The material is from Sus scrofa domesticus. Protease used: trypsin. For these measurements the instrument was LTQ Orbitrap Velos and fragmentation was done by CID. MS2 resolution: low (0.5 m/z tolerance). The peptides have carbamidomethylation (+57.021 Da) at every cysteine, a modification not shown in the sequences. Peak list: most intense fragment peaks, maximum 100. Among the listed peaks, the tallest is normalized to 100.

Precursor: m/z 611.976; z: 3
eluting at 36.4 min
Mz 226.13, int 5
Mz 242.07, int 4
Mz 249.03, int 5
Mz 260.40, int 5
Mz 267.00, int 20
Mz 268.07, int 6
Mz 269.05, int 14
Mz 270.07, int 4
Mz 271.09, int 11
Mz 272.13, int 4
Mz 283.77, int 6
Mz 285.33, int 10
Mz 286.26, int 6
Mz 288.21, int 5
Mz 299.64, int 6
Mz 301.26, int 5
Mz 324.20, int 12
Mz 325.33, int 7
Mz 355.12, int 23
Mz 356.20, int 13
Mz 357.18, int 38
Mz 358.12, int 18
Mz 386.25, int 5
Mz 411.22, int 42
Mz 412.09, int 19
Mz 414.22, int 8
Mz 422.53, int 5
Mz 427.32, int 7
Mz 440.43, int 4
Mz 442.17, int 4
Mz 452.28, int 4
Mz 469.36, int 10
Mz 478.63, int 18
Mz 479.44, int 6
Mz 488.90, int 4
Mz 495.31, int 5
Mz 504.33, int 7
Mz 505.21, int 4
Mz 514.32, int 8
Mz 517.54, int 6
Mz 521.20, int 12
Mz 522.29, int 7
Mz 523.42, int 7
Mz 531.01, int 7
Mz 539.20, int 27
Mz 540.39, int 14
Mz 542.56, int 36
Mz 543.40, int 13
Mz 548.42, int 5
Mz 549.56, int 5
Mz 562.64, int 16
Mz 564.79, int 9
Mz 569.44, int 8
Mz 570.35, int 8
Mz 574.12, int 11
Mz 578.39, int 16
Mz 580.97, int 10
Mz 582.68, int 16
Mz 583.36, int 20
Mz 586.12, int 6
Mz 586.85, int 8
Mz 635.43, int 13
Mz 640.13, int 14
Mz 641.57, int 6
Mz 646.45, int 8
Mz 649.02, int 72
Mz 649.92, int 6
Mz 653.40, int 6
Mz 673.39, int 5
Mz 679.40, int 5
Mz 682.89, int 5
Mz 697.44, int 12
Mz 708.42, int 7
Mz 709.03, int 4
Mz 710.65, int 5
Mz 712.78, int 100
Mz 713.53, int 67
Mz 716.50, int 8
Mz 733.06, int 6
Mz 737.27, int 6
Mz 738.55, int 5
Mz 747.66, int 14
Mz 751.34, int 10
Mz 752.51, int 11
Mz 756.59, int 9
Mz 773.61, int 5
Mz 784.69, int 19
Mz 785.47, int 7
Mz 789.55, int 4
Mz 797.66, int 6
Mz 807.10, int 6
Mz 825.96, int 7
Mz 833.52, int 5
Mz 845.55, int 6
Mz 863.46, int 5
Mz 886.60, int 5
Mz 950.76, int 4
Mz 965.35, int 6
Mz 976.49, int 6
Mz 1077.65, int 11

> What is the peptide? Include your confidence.
GQPGAKGEPGEIYFDIR
ID confidence: 95%

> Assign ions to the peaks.
| m/z | ion |
|---|---|
| 288.21 | y2 |
| 357.18 | y5^2 |
| 712.78 | y12^2 |
| 411.22 | b5 |
| 539.20 | b6 |
| 271.09 | y2-NH3 |
| 521.20 | b6-H2O |
| 578.39 | b7-H2O |